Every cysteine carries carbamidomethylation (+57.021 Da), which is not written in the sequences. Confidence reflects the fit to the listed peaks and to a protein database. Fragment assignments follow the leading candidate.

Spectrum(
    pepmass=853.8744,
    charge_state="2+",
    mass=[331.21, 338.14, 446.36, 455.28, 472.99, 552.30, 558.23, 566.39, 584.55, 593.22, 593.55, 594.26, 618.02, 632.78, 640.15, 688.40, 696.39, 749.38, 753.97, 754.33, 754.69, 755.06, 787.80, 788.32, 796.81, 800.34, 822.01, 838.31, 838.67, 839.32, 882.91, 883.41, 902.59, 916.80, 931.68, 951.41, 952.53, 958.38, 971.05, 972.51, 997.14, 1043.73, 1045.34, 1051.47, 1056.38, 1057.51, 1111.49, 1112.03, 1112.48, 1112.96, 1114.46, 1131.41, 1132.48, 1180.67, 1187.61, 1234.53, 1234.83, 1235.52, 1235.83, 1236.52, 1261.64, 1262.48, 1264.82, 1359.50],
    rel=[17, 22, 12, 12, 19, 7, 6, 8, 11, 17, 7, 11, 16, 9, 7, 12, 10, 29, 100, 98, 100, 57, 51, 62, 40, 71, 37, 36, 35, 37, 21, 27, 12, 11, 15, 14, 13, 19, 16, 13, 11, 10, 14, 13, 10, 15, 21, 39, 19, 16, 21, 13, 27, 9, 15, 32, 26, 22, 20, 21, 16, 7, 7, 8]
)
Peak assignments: {"y3": 331.21, "y4": 446.36, "y5": 593.22, "y7": 749.38, "y9": 951.41, "y11": 1234.53, "y11²⁺": 618.02, "y15²⁺": 796.81, "b6": 472.99, "b10": 958.38, "b12": 1114.46, "b13": 1261.64, "b6-H2O": 455.28, "b7-H2O": 552.30, "b14-NH3": 1359.50, "b13 13C": 1262.48}
Interpretation: GGEGGDPWSDGVFN[Deamidated]GVR (90%)
Mods: deamidation on N14; Formula: C73H103N21O27; Theoretical neutral mass: 1705.7332 Da; Precursor error: +0.6 ppm; Cleavages seen: 7 of 16

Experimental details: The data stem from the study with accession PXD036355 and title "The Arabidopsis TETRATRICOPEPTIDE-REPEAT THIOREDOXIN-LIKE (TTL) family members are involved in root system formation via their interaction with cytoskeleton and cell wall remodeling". This one is from Arabidopsis thaliana. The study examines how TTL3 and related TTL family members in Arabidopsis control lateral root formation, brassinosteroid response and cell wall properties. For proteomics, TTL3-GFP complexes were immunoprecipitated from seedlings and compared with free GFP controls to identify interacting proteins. Recorded for this sample: material: seedlings (2-week-old); extract: anti-GFP immunoprecipitate. Digested with trypsin. The experiment used Orbitrap Fusion as its mass spectrometer. Fragments were measured at unit resolution, so match them within 0.5 m/z.